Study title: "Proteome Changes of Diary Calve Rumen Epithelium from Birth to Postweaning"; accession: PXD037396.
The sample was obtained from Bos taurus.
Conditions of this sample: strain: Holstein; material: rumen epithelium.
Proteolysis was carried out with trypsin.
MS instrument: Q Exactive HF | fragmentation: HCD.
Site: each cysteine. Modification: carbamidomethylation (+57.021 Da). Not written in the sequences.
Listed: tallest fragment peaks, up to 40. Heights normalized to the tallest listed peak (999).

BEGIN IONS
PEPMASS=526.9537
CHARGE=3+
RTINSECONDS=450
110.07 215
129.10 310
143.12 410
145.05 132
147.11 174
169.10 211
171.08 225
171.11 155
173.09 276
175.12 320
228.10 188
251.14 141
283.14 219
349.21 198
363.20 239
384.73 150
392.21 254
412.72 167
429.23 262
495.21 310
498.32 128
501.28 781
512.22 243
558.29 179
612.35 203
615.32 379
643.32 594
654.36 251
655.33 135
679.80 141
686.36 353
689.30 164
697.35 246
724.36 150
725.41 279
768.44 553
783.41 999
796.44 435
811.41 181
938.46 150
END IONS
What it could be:
1. RKPASGGAAPANPASAR, 90%
Calculated monoisotopic mass: 1577.8386 Da; Intensity explained: 45%; Bonds covered: 7 of 16; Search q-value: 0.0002; Precursor neutral mass: 1577.839 Da
Fragment assignments:
y1	175.12
y5²⁺	251.14
b8²⁺	363.20
y8²⁺	392.21
y5	501.28
y6	615.32
b7	654.36
y7	686.36
b8	725.41
a9	768.44
y8	783.41
b9	796.44